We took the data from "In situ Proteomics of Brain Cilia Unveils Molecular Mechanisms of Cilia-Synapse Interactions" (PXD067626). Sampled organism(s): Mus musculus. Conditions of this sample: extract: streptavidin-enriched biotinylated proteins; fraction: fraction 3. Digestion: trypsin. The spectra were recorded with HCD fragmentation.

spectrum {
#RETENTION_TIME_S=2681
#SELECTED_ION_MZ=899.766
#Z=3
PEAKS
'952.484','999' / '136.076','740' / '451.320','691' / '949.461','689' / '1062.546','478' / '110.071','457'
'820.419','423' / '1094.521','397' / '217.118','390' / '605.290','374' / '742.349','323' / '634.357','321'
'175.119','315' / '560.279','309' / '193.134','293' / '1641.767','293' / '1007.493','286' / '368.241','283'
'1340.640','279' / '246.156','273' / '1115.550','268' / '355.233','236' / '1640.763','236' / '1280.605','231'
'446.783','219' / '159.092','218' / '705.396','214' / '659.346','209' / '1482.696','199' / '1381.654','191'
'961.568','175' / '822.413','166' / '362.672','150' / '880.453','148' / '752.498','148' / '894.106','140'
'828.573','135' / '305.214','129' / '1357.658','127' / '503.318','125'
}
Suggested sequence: (tmtpro)-PTMADELYDQNYPIHSVEDR
P(correct): 99%
Chemical formula: C111[13C]7H178N28[15N]2O40S; Theoretical neutral mass: 2696.2713 Da; Cleavages seen: 12 of 19; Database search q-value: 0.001; Protein: Glycine amidinotransferase, mitochondrial (Gatm, Q9D964); Taxon: Mus musculus; Measured neutral mass: 2696.276 Da
Annotation:
| m/z | ion |
|---|---|
| 952.484 | y8 |
| 136.076 | imm. Y |
| 949.461 | b6 |
| 1062.546 | b7 |
| 110.071 | imm. H |
| 820.419 | b5 |
| 605.290 | y5 |
| 742.349 | y6 |
| 634.357 | b3 |
| 175.119 | y1 |
| 1340.640 | b9 |
| 1115.550 | y9 |
| 705.396 | b4 |
| 362.672 | y6-H2O^2 |
| 305.214 | intact tag |
| 1357.658 | y11 |
| 503.318 | b2 |